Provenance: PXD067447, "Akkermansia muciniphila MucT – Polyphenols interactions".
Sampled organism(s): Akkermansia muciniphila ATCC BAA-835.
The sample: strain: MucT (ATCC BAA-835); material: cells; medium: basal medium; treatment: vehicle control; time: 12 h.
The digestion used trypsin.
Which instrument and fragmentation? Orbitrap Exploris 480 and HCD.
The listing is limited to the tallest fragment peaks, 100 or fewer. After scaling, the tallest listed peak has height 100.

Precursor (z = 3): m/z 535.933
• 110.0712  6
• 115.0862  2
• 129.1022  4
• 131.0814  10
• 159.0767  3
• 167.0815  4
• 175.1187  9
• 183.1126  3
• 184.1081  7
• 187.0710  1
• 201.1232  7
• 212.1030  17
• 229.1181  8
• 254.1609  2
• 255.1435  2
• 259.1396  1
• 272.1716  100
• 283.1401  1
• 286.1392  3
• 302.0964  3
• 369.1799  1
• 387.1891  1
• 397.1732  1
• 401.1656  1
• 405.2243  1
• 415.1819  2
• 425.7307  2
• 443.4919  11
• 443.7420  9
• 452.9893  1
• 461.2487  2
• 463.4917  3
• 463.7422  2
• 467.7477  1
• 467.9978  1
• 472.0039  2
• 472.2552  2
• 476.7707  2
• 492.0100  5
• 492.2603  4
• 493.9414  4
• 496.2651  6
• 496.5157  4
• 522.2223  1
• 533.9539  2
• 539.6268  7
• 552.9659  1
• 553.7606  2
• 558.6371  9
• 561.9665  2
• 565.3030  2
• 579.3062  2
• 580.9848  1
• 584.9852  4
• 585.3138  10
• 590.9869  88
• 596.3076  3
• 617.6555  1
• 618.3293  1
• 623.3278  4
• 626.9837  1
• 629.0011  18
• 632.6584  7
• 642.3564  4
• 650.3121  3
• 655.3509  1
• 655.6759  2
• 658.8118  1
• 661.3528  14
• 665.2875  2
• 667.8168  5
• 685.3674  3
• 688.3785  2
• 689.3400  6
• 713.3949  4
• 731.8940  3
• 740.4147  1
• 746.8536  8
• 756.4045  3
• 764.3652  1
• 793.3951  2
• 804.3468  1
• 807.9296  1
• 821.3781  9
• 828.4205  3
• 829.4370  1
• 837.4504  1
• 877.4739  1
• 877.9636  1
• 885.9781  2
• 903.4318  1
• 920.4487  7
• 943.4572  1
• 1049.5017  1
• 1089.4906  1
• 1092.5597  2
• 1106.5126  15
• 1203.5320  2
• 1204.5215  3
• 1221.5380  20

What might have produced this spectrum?
IDGEVGNKKDYDPR
How sure: 99%
Runners-up: nothing close

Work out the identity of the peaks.
y1 (175.1187), a2 (201.1232), b2 (229.1181), y2-H2O (254.1609), y2-NH3 (255.1435), y2 (272.1716), b3 (286.1392), internal DGE (302.0964), a4 (387.1891), b4-H2O (397.1732), internal DGEV (401.1656), b4 (415.1819), internal KDYD (522.2223), y10(2+) (596.3076), b12-H2O(2+) (658.8118), y5 (665.2875), b12(2+) (667.8168), y12(2+) (689.3400), y13(2+) (746.8536)

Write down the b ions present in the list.
b2, b3, b4 and b12.

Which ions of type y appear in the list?
y1, y2, y5, y10, y12 and y13.